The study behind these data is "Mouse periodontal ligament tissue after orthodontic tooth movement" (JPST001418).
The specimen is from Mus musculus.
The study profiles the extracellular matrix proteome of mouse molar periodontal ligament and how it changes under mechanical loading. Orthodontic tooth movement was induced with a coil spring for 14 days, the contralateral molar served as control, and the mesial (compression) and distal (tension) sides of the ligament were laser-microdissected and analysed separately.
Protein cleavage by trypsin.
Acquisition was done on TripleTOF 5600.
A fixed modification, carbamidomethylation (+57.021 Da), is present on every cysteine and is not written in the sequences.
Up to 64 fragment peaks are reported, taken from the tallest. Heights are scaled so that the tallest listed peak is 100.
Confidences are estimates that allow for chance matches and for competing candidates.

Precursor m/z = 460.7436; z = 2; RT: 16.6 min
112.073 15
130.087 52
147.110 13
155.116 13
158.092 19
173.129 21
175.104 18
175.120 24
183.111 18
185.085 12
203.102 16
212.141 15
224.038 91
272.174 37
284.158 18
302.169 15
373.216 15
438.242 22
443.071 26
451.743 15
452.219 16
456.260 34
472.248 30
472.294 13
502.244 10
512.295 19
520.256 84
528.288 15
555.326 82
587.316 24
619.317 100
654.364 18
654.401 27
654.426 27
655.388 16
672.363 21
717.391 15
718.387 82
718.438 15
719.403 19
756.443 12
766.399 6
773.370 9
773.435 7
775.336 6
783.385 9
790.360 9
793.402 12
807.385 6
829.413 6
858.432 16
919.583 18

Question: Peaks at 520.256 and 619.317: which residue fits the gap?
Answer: Taking the difference yields 99.061, in agreement with valine (V), residue mass 99.068.

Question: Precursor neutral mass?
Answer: It comes to 919.473 Da, via (m/z − 1.00728) × 2.

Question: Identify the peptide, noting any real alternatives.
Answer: TTVVM(+15.99)TPR
Assignment confidence: 0.99

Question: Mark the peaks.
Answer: 175.120 [y1], 272.174 [y2], 373.216 [y3], 520.256 [y4], 619.317 [y5], 718.387 [y6], 203.102 [b2], 302.169 [b3], 158.092 [y1-NH3], 502.244 [y4-H2O], 555.326 [y5-CH4SO], 284.158 [b3-H2O], 175.104 [a2], 451.743 [precursor-H2O++]

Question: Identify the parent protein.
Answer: Prothrombin (F2, P19221), residues 193 to 200.

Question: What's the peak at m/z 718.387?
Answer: Peak at m/z 718.387, assigned y6: the last 6 residues (VVMTPR), charge 1+.